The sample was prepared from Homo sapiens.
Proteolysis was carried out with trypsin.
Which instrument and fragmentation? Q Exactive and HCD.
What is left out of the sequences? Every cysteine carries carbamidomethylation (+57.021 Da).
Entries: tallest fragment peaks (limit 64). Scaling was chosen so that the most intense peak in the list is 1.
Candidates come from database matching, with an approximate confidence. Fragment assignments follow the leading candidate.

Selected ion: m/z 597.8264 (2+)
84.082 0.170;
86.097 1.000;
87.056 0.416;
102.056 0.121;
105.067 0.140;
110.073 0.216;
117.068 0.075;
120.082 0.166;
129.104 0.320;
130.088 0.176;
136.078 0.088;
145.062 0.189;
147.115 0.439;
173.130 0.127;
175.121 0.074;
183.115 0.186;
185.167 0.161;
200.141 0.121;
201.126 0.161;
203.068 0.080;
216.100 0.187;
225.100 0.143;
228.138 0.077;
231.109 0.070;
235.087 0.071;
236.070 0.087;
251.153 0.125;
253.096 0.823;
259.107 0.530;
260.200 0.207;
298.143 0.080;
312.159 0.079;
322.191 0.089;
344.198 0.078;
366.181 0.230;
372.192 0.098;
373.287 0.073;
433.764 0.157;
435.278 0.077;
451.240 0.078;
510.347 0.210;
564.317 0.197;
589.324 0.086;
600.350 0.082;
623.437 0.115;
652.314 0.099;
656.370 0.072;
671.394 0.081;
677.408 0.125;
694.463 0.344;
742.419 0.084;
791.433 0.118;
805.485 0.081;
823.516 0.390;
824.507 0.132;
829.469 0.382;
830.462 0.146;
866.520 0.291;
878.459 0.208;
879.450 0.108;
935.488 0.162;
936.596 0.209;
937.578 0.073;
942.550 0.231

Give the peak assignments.
y(1) +K: 147.115
y(2) +L: 260.200
y(5) +GPW: 600.350
y(6) +A: 671.394
y(8) +SA: 829.469
y(9) +I: 942.550
b(2) +DH: 253.096
b(3) +I: 366.181
b(7): 652.314
y(1)-H2O: 129.104
y(1)-NH3: 130.088
b(2)-H2O: 235.087
a(2): 225.100
imm K-NH3: 84.082
imm L/I: 86.097
imm H: 110.073

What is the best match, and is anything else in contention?
DHISAAGPWLK
Match confidence: confident

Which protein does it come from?
Aconitate hydratase, mitochondrial (ACO2, Q99798), residues 595 to 605.

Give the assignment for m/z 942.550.
The m/z 942.550 peak is y(9), meaning the last 9 residues (ISAAGPWLK), charge 1+.

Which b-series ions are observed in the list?
b2, b3 and b7.

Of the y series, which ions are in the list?
y1, y2, y5, y6, y8 and y9.